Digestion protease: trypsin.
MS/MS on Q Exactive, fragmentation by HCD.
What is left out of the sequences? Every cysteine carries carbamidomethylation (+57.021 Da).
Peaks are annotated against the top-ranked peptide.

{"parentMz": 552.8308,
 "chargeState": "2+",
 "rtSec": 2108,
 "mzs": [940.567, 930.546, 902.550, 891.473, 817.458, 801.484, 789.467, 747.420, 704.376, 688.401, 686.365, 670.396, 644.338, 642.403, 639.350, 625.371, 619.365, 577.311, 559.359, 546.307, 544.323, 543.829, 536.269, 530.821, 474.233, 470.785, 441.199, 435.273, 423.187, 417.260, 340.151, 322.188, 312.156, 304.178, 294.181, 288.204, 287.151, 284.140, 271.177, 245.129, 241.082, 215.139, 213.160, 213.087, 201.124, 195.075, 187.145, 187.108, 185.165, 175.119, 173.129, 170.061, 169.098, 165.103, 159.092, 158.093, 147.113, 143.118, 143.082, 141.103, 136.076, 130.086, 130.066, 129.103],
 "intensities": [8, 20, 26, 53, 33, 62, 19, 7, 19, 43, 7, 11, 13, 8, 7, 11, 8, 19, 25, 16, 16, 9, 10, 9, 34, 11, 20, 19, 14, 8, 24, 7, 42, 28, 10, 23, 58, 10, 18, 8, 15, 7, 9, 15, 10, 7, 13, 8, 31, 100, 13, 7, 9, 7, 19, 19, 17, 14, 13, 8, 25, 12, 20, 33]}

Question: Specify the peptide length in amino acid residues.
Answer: A total of 9 residues.

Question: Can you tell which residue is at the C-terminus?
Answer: R, arginine.

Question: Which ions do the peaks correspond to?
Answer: 175.119 [y1 +R], 288.204 [y2 +L], 559.359 [y5 +GTL], 688.401 [y6 +E], 801.484 [y7 +L], 304.178 [b2 +FR], 417.260 [b3 +L], 546.307 [b4 +E], 704.376 [b6 +GT], 817.458 [b7 +L], 930.546 [b8 +L], 158.093 [y1-NH3], 271.177 [y2-NH3], 670.396 [y6-H2O], 940.567 [y8-NH3], 470.785 [y8-NH3++], 287.151 [b2-NH3], 686.365 [b6-H2O], 789.467 [a7], 902.550 [a8], 543.829 [precursor-H2O++], 544.323 [precursor-NH3++], 187.145 [int TL-CO], 215.139 [int TL]

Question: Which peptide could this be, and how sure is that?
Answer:
1. FRLEGTLLR: high

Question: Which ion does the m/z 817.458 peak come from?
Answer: For m/z 817.458, the assignment is b7: the first 7 residues (FRLEGTL), charge 1+.

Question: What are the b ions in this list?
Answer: b2, b3, b4, b6, b7 and b8.